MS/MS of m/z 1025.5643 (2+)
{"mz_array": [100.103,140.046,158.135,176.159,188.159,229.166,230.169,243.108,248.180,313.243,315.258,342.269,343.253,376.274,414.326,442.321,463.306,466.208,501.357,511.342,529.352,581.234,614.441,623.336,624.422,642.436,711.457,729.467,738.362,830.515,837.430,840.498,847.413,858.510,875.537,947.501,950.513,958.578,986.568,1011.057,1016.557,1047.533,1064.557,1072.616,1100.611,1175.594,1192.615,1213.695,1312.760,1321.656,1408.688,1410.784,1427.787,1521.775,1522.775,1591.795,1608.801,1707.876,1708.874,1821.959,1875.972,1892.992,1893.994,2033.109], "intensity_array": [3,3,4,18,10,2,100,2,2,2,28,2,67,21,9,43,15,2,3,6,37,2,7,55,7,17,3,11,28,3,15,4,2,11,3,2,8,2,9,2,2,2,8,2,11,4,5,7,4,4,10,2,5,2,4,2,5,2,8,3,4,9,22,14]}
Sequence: (tmt)-LVSLSEQNLVDC(cam)SK(tmt), probability 0.99
Mods: a TMT 6/10/11-plex tag on the N-terminus, carbamidomethylation on C12 and a TMT 6/10/11-plex tag on K14
Formula: C82[13C]8H154N20[15N]2O29S
Theoretical neutral mass: 2049.1182 Da
Intensity explained: 82%
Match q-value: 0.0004
Protein match: Cathepsin L (NEMVEDRAFT_v1g180651, A7RPY5)
Position in protein: 153-166
Organism: Nematostella vectensis
Interpreted peaks:
230.169  intact tag
343.253  b1
623.336  y3
442.321  b2
529.352  b3
315.258  a1
738.362  y4
376.274  y1
642.436  b4
463.306  y2
837.430  y5
729.467  b5
1100.611  b8
858.510  b6
1408.688  y10
414.326  a2
986.568  b7
950.513  y6
1064.557  y7
1213.695  b9
624.422  b4-H2O
614.441  a4
511.342  b3-H2O
1427.787  b11
1608.801  y12
1192.615  y8
1312.760  b10
840.498  b6-H2O
1321.656  y9
1175.594  y8-NH3
830.515  a6
501.357  a3
711.457  b5-H2O
1707.876  y13
1521.775  y11
1047.533  y7-NH3
1072.616  a8
1016.557  p-H2O++
958.578  a7
243.108  internal-QN

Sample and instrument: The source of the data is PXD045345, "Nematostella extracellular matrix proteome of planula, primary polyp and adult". Sample source (organism): Nematostella vectensis. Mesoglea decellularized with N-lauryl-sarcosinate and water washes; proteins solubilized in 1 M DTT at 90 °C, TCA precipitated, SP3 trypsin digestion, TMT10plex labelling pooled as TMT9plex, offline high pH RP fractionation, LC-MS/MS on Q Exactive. The sample: material: decellularized mesoglea (extracellular matrix). Digested with trypsin. What were the spectra measured on? Q Exactive.